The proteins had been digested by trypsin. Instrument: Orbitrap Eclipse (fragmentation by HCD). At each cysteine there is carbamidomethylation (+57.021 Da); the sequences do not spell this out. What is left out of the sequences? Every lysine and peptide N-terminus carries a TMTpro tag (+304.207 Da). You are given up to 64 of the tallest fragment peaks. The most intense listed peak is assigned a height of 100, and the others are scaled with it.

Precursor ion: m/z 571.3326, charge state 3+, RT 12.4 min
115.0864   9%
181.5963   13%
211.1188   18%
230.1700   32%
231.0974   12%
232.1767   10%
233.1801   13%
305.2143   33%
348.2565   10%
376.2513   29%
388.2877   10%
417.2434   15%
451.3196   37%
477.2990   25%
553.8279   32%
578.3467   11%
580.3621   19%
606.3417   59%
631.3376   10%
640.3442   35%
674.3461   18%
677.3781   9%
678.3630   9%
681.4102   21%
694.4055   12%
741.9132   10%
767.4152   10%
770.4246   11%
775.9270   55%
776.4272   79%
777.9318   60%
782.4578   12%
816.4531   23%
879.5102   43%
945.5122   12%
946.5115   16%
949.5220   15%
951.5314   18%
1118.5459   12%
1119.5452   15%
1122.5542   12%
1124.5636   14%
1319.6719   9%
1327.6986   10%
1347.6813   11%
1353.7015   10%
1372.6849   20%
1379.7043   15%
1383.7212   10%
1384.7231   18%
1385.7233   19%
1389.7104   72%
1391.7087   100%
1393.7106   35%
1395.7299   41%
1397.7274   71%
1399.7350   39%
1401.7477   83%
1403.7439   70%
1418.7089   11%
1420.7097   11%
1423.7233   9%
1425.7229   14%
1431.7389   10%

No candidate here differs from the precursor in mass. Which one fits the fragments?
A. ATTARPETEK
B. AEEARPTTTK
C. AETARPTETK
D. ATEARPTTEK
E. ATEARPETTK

Answer: D

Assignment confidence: 99%
Fragment annotation:
- b3, 606.3417
- y5, 879.5102
- y1, 451.3196
- whole tag, 305.2143
- y7++, 553.8279
- b1, 376.2513
- b2, 477.2990
- b5-NH3, 816.4531
- y3, 681.4102
- y2, 580.3621
- b5++, 417.2434
- y4, 782.4578
- a3, 578.3467
- a1, 348.2565
- b9++, 631.3376
- b4, 677.3781